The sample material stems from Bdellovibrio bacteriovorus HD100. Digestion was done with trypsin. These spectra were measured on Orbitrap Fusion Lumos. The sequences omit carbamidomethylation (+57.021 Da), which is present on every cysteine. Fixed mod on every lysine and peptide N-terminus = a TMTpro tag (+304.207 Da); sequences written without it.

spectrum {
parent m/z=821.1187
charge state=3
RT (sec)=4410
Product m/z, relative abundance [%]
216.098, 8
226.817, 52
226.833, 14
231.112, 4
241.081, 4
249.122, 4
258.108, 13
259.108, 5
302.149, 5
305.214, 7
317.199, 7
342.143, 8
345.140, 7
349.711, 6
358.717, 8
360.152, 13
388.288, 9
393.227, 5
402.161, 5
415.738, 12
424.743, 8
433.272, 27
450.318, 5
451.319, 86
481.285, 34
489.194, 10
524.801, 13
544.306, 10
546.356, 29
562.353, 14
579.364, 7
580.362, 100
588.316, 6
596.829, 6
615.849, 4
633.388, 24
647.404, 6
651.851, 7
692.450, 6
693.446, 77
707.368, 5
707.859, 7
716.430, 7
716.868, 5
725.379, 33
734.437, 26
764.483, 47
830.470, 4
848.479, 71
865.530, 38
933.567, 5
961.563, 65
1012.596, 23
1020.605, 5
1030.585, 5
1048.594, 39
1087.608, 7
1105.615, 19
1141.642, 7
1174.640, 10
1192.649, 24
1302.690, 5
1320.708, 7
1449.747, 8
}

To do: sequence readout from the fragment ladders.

Given a precursor m/z of 821.1187 and a charge of 3+, the neutral mass equals 2460.334 Da.

y series, read from the C-terminus, starting from water plus a proton (19.018):
y1 451.319: +432.301 = K(+304.21)
y2 580.362: +129.043 = E
y3 693.446: +113.084 = L/I
y4 764.483: +71.037 = A
y5 865.530: +101.047 = T
y6 1012.596: +147.066 = F
y7 1141.642: +129.046 = E
From the last y ion to the intact peptide (MH+): 1319.70 = a stretch of undetermined residues

In the b series, reading runs from the N-terminus and begins at a proton (1.007):
b1 433.272: +432.265 = Q with the terminal +304.21
b2 546.356: +113.084 = L/I
b3 633.388: +87.032 = S
b4 734.437: +101.049 = T
b5 848.479: +114.042 = N
b6 961.563: +113.084 = L/I
b7 1048.594: +87.031 = S
b8 1105.615: +57.021 = G
b9 1192.649: +87.034 = S
b10 1320.708: +128.059 = Q
b11 1449.747: +129.039 = E

Assigned peptide QLSTNLSGSQEFTALEK, theoretical mass 2460.336 Da. Note that the steps do not separate L from I.

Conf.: 99%
Annotation:
int(TN) 216.10
int(FT-H2O) 231.11
int(FT) 249.12
int(QE) 258.11
cleaved tag 305.21
int(SQE) 345.14
int(SGSQ) 360.15
int(GSQE) 402.16
b1 433.27
y1 451.32
b2 546.36
y2-H2O 562.35
y2 580.36
b3 633.39
y3 693.45
b4-H2O 716.43
b4 734.44
y4 764.48
b5-H2O 830.47
b5 848.48
y5 865.53
a6 933.57
b6 961.56
y6 1012.60
a7 1020.61
b7-H2O 1030.59
b7 1048.59
b8-H2O 1087.61
b8 1105.62
y7 1141.64
b9-H2O 1174.64
b9 1192.65
b10-H2O 1302.69
b10 1320.71
b11 1449.75